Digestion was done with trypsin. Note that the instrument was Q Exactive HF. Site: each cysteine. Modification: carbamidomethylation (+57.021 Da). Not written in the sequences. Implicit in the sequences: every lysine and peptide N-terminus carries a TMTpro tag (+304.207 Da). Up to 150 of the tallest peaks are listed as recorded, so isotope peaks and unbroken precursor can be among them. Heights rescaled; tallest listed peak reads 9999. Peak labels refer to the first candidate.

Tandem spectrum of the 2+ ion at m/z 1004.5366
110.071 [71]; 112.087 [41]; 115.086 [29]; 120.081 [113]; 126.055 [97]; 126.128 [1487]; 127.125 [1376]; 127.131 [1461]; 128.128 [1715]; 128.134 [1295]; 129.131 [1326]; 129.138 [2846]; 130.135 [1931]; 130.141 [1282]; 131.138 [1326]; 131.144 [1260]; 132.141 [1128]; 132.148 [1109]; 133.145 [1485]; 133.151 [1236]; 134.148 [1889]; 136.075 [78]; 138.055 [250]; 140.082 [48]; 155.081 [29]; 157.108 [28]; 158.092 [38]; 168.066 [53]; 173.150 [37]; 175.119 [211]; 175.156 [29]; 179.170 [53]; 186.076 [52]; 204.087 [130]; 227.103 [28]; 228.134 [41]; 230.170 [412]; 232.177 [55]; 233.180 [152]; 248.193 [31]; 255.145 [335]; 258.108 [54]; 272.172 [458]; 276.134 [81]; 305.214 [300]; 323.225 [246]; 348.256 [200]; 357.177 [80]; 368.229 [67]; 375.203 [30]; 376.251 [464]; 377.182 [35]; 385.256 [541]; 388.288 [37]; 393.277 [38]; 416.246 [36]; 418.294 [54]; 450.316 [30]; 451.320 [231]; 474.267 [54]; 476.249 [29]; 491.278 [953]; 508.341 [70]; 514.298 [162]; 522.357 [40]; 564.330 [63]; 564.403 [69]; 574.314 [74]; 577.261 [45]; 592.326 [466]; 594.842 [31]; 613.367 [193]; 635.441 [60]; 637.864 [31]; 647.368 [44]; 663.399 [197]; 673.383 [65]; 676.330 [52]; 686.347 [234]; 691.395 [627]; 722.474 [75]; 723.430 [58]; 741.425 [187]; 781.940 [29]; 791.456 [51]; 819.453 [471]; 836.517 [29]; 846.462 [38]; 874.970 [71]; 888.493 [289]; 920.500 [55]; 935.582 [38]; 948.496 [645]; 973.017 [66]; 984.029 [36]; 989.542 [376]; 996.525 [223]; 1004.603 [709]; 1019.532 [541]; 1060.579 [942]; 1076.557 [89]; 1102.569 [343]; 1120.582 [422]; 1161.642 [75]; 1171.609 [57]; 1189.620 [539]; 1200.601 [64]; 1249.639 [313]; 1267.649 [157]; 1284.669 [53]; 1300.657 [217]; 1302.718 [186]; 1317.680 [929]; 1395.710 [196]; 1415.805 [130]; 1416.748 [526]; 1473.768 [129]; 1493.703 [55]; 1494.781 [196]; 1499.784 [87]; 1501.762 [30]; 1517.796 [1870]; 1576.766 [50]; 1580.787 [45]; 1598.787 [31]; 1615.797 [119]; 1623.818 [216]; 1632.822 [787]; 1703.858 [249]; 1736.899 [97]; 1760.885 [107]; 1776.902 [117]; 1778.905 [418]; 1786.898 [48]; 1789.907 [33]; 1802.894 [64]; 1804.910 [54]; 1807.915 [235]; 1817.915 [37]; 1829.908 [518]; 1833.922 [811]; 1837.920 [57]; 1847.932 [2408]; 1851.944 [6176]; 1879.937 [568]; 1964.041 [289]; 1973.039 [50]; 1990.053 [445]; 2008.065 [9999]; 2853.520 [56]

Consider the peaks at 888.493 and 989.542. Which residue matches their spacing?
Gap 101.049: threonine (T), residue mass 101.048.

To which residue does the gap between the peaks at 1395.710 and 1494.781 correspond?
Peak-to-peak difference 99.071; matches valine (V), residue mass 99.068.

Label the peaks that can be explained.
112.087 is imm. R-NH3, 120.081 is imm. F, 126.128 is reporter, 127.125 is reporter, 127.131 is reporter, 128.128 is reporter, 128.134 is reporter, 129.131 is reporter, 129.138 is reporter, 130.135 is reporter, 130.141 is reporter, 131.138 is reporter, 131.144 is reporter, 132.141 is reporter, 132.148 is reporter, 133.145 is reporter, 133.151 is reporter, 134.148 is reporter, 157.108 is y1-H2O, 158.092 is y1-NH3, 175.119 is y1, 255.145 is y2-NH3, 272.172 is y2, 305.214 is tag ion, 348.256 is a1, 357.177 is int. VQE, 368.229 is y3-NH3, 375.203 is int. FQV, 376.251 is b1, 377.182 is int. TFQ, 385.256 is y3, 476.249 is int. TFQV, 491.278 is b2, 514.298 is y4, 564.330 is a3, 574.314 is b3-H2O, 592.326 is b3, 613.367 is y5, 663.399 is a4, 673.383 is b4-H2O, 691.395 is b4, 741.425 is y6, 791.456 is a5, 819.453 is b5, 888.493 is y7, 920.500 is a6, 948.496 is b6, 989.542 is y8, 1019.532 is b7, 1060.579 is y9, 1102.569 is b8-H2O, 1120.582 is b8, 1171.609 is y10-H2O, 1189.620 is y10, 1249.639 is b9-H2O, 1267.649 is b9, 1300.657 is y11-NH3, 1317.680 is y11, 1395.710 is b10, 1416.748 is y12, 1494.781 is b11, 1499.784 is y13-H2O, 1517.796 is y13, 1615.797 is y14-NH3, 1623.818 is b12, 1632.822 is y14, 1736.899 is b13, 2008.065 is parent

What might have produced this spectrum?
ADTVQEATFQVELPR
Estimated confidence: 99%

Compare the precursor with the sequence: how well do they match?
The calculated m/z is 1004.5372, so the error is -0.6 ppm.

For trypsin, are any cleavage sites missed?
No.

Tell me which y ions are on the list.
y1, y2, y3, y4, y5, y6, y7, y8, y9, y10, y11, y12, y13 and y14.